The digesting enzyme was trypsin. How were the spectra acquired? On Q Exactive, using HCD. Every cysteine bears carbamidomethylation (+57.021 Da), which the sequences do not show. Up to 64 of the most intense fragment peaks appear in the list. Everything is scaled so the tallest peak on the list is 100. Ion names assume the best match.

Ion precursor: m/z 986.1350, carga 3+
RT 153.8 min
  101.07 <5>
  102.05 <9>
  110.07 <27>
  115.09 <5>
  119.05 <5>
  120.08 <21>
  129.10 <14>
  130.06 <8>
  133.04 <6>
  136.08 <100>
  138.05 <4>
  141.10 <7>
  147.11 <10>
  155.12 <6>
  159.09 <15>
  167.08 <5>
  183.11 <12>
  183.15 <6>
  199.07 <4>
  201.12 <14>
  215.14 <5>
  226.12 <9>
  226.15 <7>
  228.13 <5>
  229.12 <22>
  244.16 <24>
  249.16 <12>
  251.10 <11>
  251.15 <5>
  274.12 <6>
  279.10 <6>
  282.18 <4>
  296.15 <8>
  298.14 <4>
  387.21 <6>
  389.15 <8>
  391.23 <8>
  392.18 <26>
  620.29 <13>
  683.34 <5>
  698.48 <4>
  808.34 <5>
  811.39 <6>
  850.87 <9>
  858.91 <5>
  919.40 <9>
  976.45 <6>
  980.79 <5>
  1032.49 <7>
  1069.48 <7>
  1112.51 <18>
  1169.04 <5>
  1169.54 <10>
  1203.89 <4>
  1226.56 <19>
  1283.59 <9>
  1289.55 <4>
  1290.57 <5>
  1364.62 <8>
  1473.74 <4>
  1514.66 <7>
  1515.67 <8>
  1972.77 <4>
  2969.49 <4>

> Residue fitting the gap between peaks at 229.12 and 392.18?
The separation is 163.06, consistent with tyrosine (Y) at residue mass 163.06.

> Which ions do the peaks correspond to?
147.11 (y1+), 244.16 (y2+), 391.23 (y3+), 811.39 (y7+), 1069.48 (y9+), 1289.55 (y11+), 1514.66 (y13+), 850.87 (y14++), 919.40 (y15++), 1032.49 (y17++), 1112.51 (y18++), 1169.04 (y19++), 1226.56 (y20++), 1364.62 (y22++), 229.12 (b2+), 392.18 (b3+), 620.29 (b5+), 129.10 (y1-H2O+), 226.15 (y2-H2O+), 201.12 (a2+), 226.12 (internal-PQ), 251.10 (internal-DY-CO), 251.15 (internal-IH), 274.12 (internal-LC), 279.10 (internal-DY), 387.21 (internal-LCL), 389.15 (internal-DLC), 101.07 (immonium Q), 102.05 (immonium E), 110.07 (immonium H), 120.08 (immonium F), 133.04 (immonium C(cam)), 136.08 (immonium Y), 159.09 (immonium W), 1169.54 (y19++ M+1), 1515.67 (y13+ M+1)

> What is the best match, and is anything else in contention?
#1 LDYLDLCLIHWPQGYEESGEFFPK, 0.99

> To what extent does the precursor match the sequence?
The m/z calculates to 986.1336, so the error is +1.4 ppm.

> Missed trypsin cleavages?
No missed cleavages.

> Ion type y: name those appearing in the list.
y1, y2, y3, y7, y9, y11, y13, y14, y15, y17, y18, y19, y20 and y22.